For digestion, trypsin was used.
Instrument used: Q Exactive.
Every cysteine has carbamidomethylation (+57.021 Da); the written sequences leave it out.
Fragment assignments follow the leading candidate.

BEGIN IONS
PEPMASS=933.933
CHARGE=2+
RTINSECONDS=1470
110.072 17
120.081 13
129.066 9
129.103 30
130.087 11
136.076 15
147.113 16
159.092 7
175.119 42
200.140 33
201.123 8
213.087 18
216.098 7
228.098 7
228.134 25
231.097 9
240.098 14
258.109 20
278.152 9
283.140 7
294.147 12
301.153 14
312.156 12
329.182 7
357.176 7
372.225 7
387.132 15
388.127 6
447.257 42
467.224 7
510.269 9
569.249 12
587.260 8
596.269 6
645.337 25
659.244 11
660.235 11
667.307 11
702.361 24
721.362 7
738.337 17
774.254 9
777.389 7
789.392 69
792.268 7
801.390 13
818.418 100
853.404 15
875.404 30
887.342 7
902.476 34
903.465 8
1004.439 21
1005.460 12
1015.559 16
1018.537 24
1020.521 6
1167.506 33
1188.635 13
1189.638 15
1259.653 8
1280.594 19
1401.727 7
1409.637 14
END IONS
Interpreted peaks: 175.119 (y1 +R), 467.224 (y3 +YE), 596.269 (y4 +E), 667.307 (y5 +A), 738.337 (y6 +A), 875.404 (y7 +H), 1004.439 (y8 +E), 1167.506 (y9 +Y), 1280.594 (y10 +L), 1409.637 (y11 +E), 231.097 (b2 +ET), 587.260 (b5 +VQE), 213.087 (b2-H2O), 312.156 (b3-H2O), 569.249 (b5-H2O), 329.182 (int. TVQ), 357.176 (int. VQE), 110.072 (H immonium), 136.076 (Y immonium)
Interpretation: ETVQELYEHAAEYER
Est. probability: 99%
Elemental formula: C81H119N21O30
Monoisotopic mass: 1865.8432 Da